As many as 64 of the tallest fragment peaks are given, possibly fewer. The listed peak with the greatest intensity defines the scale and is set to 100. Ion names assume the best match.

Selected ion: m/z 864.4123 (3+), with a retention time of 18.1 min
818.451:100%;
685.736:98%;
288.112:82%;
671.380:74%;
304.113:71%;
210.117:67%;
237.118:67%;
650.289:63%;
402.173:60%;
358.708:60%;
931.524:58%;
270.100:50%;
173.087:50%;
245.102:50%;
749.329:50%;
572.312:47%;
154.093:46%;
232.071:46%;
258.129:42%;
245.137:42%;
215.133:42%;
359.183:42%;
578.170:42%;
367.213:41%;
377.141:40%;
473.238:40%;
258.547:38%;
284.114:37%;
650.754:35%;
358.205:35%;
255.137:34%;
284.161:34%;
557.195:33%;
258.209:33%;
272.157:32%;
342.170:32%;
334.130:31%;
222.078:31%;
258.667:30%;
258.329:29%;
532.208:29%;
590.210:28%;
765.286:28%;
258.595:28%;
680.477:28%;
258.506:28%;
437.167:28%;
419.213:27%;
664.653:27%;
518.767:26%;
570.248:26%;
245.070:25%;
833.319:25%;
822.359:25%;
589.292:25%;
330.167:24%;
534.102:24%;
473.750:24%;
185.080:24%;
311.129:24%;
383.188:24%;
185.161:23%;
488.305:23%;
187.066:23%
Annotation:
272.16	y2+ +PR
473.24	y4+ +NS
237.12	y4++
572.31	y5+ +V
671.38	y6+ +V
818.45	y7+ +F
931.52	y8+ +I
187.07	b2+ +AD
288.11	b3+ +T
255.14	y2-NH3+
342.17	y3-NH3+
270.10	b3-H2O+
822.36	b15-NH3++
377.14	internal FDN
Potential peptides:
#1 ADTYFDNYRVGATGEIFVVNSPR (90%)
Modified residues: none
Calculated mass: 2590.2452 Da
Explained intensity: 28%
Bonds covered: 8 of 22
Order not fixed by the main ion series: A1-D2, Y4-E15, N20-S21, P22-R23

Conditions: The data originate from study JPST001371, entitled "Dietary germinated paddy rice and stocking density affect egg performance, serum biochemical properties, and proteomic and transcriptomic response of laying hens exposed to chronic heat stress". The biological material was derived from Gallus gallus. Recorded for this sample: strain: Hy-line Brown; material: serum; heat stress: chronic cyclic 27-35 °C; method: nanoLC-MS/MS Q-TOF positive mode. Enzyme used for proteolysis: trypsin.